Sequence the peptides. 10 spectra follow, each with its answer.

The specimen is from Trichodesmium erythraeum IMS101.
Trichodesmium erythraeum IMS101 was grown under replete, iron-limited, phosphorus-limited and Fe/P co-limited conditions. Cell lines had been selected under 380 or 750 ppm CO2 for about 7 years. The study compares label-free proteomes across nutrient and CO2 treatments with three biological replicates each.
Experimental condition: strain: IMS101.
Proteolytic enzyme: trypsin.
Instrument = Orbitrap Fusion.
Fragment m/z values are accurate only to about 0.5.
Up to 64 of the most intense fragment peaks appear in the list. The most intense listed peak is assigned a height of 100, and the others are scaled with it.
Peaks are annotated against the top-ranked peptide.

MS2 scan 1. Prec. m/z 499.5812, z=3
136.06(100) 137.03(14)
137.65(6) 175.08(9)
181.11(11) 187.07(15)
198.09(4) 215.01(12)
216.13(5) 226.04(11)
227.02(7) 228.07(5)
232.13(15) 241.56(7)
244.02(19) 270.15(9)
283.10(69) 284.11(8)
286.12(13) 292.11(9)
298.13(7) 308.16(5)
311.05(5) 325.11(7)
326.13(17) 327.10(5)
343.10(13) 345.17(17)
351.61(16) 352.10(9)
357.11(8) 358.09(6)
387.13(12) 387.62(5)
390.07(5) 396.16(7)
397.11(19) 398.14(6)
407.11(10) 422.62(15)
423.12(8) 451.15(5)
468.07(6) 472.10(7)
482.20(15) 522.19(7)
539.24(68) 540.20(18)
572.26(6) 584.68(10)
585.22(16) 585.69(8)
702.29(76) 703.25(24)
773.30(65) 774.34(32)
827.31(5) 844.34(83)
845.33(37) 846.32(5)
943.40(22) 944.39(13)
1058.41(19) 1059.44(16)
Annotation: y1 = 175.08, y2 = 232.13, y3 = 345.17, y4 = 482.20, y4(2+) = 241.56, y5 = 539.24, y5(2+) = 270.15, y6 = 702.29, y6(2+) = 351.61, y7 = 773.30, y7(2+) = 387.13, y8 = 844.34, y8(2+) = 422.62, y9 = 943.40, y9(2+) = 472.10, y10 = 1058.41, y11(3+) = 396.16, b2 = 311.05, y2-NH3 = 215.01, y5-NH3 = 522.19, y8-NH3 = 827.31, y11-H2O(2+) = 584.68, a2 = 283.10, Y immonium = 136.06, y5+i = 540.20, y6+i = 703.25, y7+i = 774.34, y8+i = 845.33, y9+i = 944.39, y10+i = 1059.44
Match: FYQDVAAYGHLGR
Probability: 99%
Formula: C69H97N19O19
Precursor mass error: +0.6 ppm
Intensity explained: 73%
Bonds covered: 11 of 12
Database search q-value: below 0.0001
Source protein: S-adenosylmethionine synthase (metK, Q10VU5)
Observed mass: 1495.722 Da

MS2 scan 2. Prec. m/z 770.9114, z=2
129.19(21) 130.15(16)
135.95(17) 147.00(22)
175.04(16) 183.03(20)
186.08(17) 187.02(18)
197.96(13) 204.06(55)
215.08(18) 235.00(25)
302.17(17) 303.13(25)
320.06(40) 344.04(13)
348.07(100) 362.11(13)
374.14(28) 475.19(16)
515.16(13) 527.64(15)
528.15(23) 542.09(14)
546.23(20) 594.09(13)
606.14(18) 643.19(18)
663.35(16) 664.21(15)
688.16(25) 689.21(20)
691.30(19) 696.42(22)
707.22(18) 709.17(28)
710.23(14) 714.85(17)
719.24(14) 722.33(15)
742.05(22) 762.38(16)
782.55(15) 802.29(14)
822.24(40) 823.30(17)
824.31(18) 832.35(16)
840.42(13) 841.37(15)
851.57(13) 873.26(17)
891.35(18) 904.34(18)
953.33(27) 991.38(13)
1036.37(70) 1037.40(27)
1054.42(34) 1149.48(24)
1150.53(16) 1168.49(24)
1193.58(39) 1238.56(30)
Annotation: y1 = 147.00, y2 = 204.06, y3 = 303.13, y4 = 374.14, y7 = 719.24, y8 = 832.35, y11 = 1193.58, b3 = 348.07, b5 = 546.23, b6 = 709.17, b7 = 822.24, b8 = 953.33, b9 = 1054.42, b11 = 1238.56, y2-H2O = 186.08, y2-NH3 = 187.02, b5-H2O = 528.15, b6-H2O = 691.30, b9-H2O = 1036.37, b10-H2O = 1149.48, a2 = 183.03, a3 = 320.06, Y immonium = 135.95, b6+i = 710.23, b7+i = 823.30, b10-H2O+i = 1150.53
Match: [Gln->pyro-Glu]-QVHPTYLMTLAVGK
Probability: 99%
Formula: C71H113N17O19S
Precursor mass error: -2.4 ppm
Intensity explained: 54%
Bonds covered: 10 of 13
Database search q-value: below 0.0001
Source protein: Aminopeptidase N (Tery_0295, Q119P9)
Observed mass: 1539.808 Da

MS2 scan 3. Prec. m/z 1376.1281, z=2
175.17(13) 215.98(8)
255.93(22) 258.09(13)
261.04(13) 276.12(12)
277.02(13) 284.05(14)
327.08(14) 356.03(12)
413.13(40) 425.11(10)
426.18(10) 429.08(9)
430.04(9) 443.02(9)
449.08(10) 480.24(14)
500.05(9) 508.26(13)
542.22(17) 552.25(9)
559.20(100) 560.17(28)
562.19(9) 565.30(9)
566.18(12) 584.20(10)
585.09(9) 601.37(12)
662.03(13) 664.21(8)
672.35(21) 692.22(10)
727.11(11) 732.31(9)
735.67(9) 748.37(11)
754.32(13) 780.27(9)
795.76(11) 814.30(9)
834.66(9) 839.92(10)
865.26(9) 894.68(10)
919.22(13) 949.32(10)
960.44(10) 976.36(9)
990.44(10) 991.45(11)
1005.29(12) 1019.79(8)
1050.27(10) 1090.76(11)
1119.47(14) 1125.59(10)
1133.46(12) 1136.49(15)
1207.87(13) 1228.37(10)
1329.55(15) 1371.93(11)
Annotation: y2 = 276.12, y4 = 559.20, y5 = 672.35, y9 = 1136.49, b2 = 261.04, b7 = 748.37, y2-H2O = 258.09, y4-NH3 = 542.22, y9-NH3 = 1119.47, b9-H2O = 960.44, y4+i = 560.17
Match: LFGSQNTTEYMELTSFDDIPWEK
Probability: 90%
Formula: C124H179N27O42S
Precursor mass error: -0.2 ppm
Intensity explained: 29%
Bonds covered: 6 of 22
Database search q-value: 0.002
Source protein: Lipase (Tery_3878, Q10XV8)
Observed mass: 2750.242 Da

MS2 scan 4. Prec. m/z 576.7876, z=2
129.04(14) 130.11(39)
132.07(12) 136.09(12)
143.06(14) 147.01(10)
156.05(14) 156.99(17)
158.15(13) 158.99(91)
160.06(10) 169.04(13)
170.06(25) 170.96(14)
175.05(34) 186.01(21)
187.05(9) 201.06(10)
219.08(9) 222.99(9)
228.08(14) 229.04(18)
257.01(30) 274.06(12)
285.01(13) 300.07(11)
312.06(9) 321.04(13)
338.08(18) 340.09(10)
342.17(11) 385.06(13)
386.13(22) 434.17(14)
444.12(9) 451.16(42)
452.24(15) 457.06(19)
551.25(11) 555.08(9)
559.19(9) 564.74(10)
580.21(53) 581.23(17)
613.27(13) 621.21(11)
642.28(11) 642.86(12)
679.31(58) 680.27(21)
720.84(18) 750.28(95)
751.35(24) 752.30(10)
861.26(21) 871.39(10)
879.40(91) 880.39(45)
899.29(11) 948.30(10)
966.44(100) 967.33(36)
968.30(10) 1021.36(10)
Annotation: y1 = 175.05, y2 = 338.08, y3 = 451.16, y4 = 580.21, y5 = 679.31, y5(2+) = 340.09, y6 = 750.28, y7 = 879.40, y8 = 966.44, b2 = 274.06, y1-H2O = 156.99, y2-NH3 = 321.04, y3-NH3 = 434.17, b3-H2O = 385.06, Y immonium = 136.09, y3+i = 452.24, y4+i = 581.23, y5+i = 680.27, y6+i = 751.35, y7+i = 880.39, y8+i = 967.33
Match: WSEAVELYR
Probability: 99%
Formula: C53H77N13O16
Precursor mass error: -0.4 ppm
Intensity explained: 52%
Bonds covered: 8 of 8
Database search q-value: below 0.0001
Source protein: Tetratricopeptide TPR_2 (Tery_3239, Q10ZH0)
Observed mass: 1151.561 Da

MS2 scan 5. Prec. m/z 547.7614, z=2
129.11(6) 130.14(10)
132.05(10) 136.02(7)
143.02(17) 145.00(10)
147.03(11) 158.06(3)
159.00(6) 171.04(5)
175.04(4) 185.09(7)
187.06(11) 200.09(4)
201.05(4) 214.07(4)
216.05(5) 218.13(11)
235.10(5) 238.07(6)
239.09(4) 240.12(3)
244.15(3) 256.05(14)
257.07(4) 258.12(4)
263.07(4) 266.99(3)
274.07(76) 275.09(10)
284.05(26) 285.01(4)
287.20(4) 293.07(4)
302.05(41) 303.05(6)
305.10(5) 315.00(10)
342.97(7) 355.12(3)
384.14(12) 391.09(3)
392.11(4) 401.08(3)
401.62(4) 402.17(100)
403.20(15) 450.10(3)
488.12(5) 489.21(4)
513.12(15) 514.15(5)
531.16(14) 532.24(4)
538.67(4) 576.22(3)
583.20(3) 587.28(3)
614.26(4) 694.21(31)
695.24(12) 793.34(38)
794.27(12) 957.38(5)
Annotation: y1 = 147.03, y2 = 218.13, y3 = 305.10, y4 = 402.17, y5 = 531.16, y6 = 694.21, y7 = 793.34, b2 = 302.05, b3 = 401.08, y1-H2O = 129.11, y2-H2O = 200.09, y3-H2O = 287.20, y5-H2O = 513.12, b2-H2O = 284.05, a2 = 274.07, y4-H2O or b3-NH3 = 384.14, parent-H2O(2+) = 538.67, Y immonium = 136.02, W immonium = 159.00, y4+i = 403.20, y5+i = 532.24, y6+i = 695.24, y7+i = 794.27
Match: DWVYEPSAK
Probability: 99%
Formula: C51H71N11O16
Precursor mass error: +0.2 ppm
Intensity explained: 66%
Bonds covered: 7 of 8
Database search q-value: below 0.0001
Source protein: Nitrogenase protein alpha chain (nifD, O84929)
Observed mass: 1093.508 Da

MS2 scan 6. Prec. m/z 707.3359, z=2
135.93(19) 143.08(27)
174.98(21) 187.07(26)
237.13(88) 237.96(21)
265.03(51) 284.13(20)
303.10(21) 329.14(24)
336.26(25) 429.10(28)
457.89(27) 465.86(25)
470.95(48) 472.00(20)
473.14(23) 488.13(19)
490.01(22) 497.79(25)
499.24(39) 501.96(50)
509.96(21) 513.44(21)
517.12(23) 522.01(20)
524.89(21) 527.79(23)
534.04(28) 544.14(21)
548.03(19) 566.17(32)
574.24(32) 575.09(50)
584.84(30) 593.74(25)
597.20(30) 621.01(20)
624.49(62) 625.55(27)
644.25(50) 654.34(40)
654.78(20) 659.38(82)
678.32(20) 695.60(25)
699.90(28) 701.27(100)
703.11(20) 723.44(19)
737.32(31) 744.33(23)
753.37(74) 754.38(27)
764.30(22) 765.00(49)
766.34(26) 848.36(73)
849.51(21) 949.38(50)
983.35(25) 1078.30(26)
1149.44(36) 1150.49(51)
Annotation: y1 = 174.98, y6 = 644.25, y7 = 701.27, y8 = 848.36, y9 = 949.38, y10 = 1078.30, y11 = 1149.44, y11(2+) = 575.09, b2 = 265.03, b5 = 566.17, y3-H2O = 329.14, y4-NH3 = 429.10, a2 = 237.13, Y immonium = 135.93, y8+i = 849.51
Match: TYAETFGPTVGDR
Probability: 99%
Formula: C62H92N16O22
Precursor mass error: +0.0 ppm
Intensity explained: 32%
Bonds covered: 7 of 12
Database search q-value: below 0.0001
Source protein: Urease subunit alpha (ureC, Q117Z3)
Observed mass: 1412.657 Da

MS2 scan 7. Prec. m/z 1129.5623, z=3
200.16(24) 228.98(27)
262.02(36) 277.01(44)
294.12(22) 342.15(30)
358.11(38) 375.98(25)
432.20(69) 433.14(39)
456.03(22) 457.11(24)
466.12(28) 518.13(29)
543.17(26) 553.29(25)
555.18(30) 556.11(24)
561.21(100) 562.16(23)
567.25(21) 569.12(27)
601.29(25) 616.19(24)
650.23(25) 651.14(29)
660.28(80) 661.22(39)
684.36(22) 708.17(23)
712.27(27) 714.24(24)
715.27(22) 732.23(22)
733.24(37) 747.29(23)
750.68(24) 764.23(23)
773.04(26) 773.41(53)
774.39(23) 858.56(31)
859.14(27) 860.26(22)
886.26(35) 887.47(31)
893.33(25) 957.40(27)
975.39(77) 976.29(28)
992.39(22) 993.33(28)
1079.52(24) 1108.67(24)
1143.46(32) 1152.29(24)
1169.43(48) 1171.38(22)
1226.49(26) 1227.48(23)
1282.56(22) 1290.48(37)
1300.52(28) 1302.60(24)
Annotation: y2 = 262.02, y4 = 432.20, y5 = 561.21, y6 = 660.28, y7 = 773.41, y10 = 1143.46, y11 = 1290.48, b2 = 228.98, b3 = 375.98, b6 = 732.23, b8 = 975.39, b11 = 1300.52, b13(2+) = 764.23, y5-H2O = 543.17, b6-H2O = 714.24, b8-H2O = 957.40, b10-H2O = 1169.43, b11-H2O = 1282.56, b3-H2O or y3-NH3 = 358.11, y8 or y23(3+) = 886.26, y5+i = 562.16, y6+i = 661.22, y7+i = 774.39, b8+i = 976.29
Match: EVM[Oxidation]ENLKDPDININIDQVM[Oxidation]EQLLVEGIDK
Probability: 99%
Formula: C144H240N36O53S2
Precursor mass error: +0.5 ppm
Intensity explained: 47%
Bonds covered: 13 of 28
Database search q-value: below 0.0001
Source protein: Transaldolase (tal, Q118F4)
Observed mass: 3385.665 Da

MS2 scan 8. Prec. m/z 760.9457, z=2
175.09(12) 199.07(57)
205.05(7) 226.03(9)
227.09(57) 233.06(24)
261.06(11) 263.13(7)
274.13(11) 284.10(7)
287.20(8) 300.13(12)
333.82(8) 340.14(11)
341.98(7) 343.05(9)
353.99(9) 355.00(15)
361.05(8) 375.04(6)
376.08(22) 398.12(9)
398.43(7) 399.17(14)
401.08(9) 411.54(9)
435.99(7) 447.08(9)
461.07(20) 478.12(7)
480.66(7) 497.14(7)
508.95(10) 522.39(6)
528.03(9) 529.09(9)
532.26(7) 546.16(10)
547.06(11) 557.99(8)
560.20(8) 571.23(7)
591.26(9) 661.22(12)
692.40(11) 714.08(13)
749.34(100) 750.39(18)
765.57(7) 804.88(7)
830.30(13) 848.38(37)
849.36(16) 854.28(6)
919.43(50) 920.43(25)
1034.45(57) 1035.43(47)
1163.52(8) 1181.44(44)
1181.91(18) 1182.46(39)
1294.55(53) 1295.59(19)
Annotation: y1 = 175.09, y2 = 274.13, y4 = 478.12, y5 = 591.26, y6 = 692.40, y7 = 749.34, y7(2+) = 375.04, y8 = 848.38, y9 = 919.43, y10 = 1034.45, y11 = 1181.44, y12 = 1294.55, b2 = 227.09, b3 = 340.14, y4-NH3 = 461.07, y8-H2O = 830.30, y11-H2O = 1163.52, a2 = 199.07, y7+i = 750.39, y8+i = 849.36, y9+i = 920.43, y10+i = 1035.43, y12+i = 1295.59
Match: IILFDAVGTLFGVR
Probability: 99%
Formula: C73H117N17O18
Precursor mass error: +0.4 ppm
Intensity explained: 62%
Bonds covered: 11 of 13
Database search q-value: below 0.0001
Source protein: REG-2-like, HAD superfamily (Subfamily IA) hydrolase (Tery_3660, Q10YF2)
Observed mass: 1519.877 Da

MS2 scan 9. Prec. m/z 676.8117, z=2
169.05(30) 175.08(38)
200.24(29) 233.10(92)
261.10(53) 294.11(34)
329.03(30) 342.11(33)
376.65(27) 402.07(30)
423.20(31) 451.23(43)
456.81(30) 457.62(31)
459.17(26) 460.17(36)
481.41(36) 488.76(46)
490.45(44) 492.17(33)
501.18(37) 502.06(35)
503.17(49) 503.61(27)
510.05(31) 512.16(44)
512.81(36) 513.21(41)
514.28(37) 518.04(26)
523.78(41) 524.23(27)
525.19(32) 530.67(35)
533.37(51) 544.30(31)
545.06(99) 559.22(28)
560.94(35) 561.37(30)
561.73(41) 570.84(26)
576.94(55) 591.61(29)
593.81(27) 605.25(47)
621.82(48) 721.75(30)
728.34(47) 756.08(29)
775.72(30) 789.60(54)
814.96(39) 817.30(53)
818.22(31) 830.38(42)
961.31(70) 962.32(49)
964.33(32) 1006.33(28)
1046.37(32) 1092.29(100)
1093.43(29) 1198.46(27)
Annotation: y1 = 175.08, y5 = 605.25, y7 = 817.30, y9 = 961.31, y9(2+) = 481.41, y10 = 1092.29, b2 = 261.10, b5-H2O = 518.04, a2 = 233.10, y7+i = 818.22, y9+i = 962.32, y10+i = 1093.43
Match: FLMGSPDTEAER
Probability: 90%
Formula: C57H89N15O21S
Precursor mass error: +0.8 ppm
Intensity explained: 25%
Bonds covered: 5 of 11
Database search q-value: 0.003
Source protein: Serine/threonine protein kinase (Tery_4351, Q10WN1)
Observed mass: 1351.609 Da

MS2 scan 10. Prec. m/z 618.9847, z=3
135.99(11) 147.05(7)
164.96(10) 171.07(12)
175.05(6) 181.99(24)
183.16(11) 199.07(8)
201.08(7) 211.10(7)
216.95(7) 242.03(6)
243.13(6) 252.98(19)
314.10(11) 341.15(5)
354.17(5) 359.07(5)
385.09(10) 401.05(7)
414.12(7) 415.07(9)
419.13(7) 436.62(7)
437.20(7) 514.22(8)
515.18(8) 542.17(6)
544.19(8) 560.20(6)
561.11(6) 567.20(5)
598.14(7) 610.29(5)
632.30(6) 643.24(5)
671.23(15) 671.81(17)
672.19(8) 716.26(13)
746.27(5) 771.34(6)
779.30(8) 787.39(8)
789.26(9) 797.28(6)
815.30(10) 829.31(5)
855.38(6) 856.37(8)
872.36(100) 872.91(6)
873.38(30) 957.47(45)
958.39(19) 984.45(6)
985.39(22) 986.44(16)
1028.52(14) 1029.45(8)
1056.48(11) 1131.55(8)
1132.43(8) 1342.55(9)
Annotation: y1 = 147.05, y6(2+) = 385.09, y7 = 855.38, y8 = 984.45, y9 = 1131.55, y11(2+) = 671.81, b2 = 199.07, b4 = 415.07, b5 = 514.22, y2-NH3 = 243.13, a2 = 171.07
Match: TPTDVPLFESHSHFIK
Probability: 90%
Formula: C86H127N21O25
Precursor mass error: +0.6 ppm
Intensity explained: 13%
Bonds covered: 8 of 15
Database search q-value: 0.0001
Source protein: Glutamate--cysteine ligase, putative (Tery_0242, Q119U6)
Observed mass: 1853.932 Da